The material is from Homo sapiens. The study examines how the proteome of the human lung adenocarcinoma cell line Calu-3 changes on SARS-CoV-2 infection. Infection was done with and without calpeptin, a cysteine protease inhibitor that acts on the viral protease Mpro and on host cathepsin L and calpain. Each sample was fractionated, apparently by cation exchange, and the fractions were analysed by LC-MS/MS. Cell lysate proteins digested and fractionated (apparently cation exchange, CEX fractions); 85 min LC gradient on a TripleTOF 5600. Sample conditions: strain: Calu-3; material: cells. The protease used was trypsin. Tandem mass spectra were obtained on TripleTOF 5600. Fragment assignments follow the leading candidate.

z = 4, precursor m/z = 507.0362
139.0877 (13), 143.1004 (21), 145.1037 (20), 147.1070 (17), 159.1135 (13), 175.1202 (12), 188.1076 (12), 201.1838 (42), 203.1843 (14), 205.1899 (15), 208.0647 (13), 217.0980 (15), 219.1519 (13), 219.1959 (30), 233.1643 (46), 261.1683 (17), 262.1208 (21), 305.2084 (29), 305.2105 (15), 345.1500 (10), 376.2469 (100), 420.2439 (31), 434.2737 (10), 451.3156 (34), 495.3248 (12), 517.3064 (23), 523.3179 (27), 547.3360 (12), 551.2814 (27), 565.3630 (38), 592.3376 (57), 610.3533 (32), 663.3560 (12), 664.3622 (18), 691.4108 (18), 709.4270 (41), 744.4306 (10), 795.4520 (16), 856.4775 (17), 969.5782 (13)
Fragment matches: 451.3156: y(1) +K(+304.21); 565.3630: y(2) +N; 795.4520: y(4) +TE; 376.2469: b(1) +(+304.21)-A; 523.3179: b(2) +F; 610.3533: b(3) +S; 709.4270: b(4) +V; 856.4775: b(5) +F; 969.5782: b(6) +L; 592.3376: b(3)-H2O; 691.4108: b(4)-H2O; 495.3248: a(2); 262.1208: internal-FN; 305.2105: intact tag
Possible identities: {"(+304.21)-AFSVFLFNTENK(+304.21)": "99%"}
Mods: an iTRAQ 8-plex tag on the N-terminus and an iTRAQ 8-plex tag on K12; Elemental formula: C81[13C]14H145N21[15N]2O25; Monoisotopic mass: 2024.1192 Da; Cleavages seen: 9 of 11; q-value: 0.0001; Protein: Isopentenyl-diphosphate Delta-isomerase 1 (IDI1, Q13907); Protein positions: 53-64; Taxon: Homo sapiens